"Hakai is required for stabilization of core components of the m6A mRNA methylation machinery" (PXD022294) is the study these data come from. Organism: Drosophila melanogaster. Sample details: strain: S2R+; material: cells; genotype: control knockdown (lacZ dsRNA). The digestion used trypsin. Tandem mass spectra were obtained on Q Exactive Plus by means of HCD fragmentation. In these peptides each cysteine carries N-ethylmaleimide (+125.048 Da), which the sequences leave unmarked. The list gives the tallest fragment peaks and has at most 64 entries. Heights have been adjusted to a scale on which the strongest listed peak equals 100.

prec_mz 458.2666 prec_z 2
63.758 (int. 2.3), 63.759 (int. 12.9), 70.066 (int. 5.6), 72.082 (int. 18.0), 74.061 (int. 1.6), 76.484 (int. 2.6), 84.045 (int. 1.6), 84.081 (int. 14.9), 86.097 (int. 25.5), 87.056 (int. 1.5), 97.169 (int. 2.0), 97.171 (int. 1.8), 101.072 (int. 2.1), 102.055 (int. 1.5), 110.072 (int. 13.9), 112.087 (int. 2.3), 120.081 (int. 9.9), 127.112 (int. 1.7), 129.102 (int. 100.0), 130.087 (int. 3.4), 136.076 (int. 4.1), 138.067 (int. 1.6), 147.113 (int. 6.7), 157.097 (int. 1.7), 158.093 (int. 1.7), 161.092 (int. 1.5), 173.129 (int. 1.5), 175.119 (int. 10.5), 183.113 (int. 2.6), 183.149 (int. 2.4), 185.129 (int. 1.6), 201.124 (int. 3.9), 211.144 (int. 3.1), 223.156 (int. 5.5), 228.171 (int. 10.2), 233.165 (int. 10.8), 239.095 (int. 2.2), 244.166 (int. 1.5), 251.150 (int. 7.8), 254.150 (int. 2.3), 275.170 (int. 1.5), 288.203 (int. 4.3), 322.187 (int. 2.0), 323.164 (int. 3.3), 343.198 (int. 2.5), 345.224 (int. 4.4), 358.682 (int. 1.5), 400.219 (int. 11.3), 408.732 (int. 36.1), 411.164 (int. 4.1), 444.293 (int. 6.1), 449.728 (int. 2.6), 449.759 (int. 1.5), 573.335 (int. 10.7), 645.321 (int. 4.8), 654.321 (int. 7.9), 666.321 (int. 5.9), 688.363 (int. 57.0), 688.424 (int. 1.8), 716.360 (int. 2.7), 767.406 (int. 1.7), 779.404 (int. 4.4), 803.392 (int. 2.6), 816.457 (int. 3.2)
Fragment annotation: internal-VG-CO at 129.10, y6 at 688.36, y7²⁺ at 408.73, L/I immonium at 86.10, V immonium at 72.08, K-NH3 immonium at 84.08, y7-NH3²⁺ at 400.22, y5 at 573.34, y1 at 175.12, b2 at 228.17, y4 at 444.29, y3 at 345.22, y2 at 288.20, y7 at 816.46, b2-NH3 at 211.14, b3 at 343.20, R-NH3 immonium at 112.09, y1-NH3 at 158.09, internal-VG at 157.10, E-H2O immonium at 84.05, E immonium at 102.06
Putative peptide: VKDEVGIR 99%
Mods: none | Theoretical neutral mass: 914.5185 Da | Precursor mass error: +0.1 ppm | Share of listed intensity explained: 66% | Species: Drosophila melanogaster